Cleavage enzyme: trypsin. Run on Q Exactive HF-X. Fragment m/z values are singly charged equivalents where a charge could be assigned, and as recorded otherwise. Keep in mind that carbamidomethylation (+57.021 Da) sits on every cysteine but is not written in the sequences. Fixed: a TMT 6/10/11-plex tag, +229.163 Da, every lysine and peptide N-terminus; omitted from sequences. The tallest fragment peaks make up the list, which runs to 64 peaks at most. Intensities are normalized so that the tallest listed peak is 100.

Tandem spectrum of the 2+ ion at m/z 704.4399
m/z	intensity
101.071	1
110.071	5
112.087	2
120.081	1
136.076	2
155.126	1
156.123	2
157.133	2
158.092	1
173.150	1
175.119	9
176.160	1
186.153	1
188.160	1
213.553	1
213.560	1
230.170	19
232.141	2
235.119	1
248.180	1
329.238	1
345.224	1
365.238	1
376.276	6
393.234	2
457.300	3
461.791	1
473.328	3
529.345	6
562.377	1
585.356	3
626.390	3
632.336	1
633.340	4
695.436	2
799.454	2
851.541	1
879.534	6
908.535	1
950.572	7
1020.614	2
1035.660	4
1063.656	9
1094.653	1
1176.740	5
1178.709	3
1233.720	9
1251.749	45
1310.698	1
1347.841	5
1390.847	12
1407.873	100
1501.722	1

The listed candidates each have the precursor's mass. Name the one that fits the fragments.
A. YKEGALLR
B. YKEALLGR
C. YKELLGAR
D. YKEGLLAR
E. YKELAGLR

Pick B, YKEALLGR.

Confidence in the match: 0.99
Fragment matches:
112.087	immonium R-NH3
136.076	immonium Y
158.092	y1-NH3
175.119	y1
230.170	tag ion
232.141	y2
345.224	y3
365.238	a1
393.234	b1
529.345	y5
695.436	parent-H2O^2+
851.541	a3
879.534	b3
950.572	b4
1035.660	a5
1063.656	b5
1176.740	b6
1407.873	parent